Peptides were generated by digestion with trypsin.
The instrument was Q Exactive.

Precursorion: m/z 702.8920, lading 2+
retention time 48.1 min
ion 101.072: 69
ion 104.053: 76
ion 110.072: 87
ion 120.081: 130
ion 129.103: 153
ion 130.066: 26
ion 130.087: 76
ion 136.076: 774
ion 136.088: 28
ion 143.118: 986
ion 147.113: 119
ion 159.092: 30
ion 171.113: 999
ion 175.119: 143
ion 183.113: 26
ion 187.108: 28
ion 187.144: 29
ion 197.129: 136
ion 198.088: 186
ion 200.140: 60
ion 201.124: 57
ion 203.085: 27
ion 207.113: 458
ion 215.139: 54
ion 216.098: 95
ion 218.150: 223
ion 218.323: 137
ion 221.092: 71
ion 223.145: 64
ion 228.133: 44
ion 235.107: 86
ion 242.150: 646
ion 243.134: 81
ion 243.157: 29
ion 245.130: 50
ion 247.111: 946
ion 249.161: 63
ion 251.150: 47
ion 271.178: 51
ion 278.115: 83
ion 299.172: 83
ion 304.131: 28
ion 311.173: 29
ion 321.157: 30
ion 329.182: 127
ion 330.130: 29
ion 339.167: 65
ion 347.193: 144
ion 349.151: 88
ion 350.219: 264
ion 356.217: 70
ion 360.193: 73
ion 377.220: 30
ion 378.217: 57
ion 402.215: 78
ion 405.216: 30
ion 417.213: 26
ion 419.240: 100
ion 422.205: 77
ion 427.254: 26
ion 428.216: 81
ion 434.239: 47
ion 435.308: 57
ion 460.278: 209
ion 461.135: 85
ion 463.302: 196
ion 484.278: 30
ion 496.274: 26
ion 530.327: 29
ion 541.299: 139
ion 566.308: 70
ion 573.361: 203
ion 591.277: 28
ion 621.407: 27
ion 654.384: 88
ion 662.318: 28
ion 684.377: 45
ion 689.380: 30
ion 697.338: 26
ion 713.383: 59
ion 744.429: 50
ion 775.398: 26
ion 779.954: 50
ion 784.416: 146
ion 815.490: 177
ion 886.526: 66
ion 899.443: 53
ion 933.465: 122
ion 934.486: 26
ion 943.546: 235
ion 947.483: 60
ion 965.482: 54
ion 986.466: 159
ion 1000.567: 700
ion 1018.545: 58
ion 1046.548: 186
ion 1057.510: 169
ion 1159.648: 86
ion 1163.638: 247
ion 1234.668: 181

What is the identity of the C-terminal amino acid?
That is lysine (K).

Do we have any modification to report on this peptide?
None.

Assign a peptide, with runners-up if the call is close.
GIAYGGALELLEAK, 99%

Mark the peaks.
129.103  y1-H2O+
130.087  y1-NH3+
136.076  imm Y
143.118  a2+
147.113  y1+
171.113  b2+
200.140  y2-H2O+
201.124  y2-NH3+
207.113  AY-CO internal
215.139  LE-CO internal
218.150  y2+
221.092  YG internal
235.107  AY internal
242.150  b3+
243.134  LE internal
278.115  YGG internal
299.172  GGAL internal
329.182  y3-H2O+
347.193  y3+
349.151  AYGG internal
356.217  LEL internal
377.220  a4+
405.216  b4+
427.254  ALEL internal
460.278  y4+
573.361  y5+
815.490  y7+
886.526  y8+
943.546  y9+
1000.567  y10+
1163.638  y11+
1234.668  y12+

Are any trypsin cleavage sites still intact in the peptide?
None present.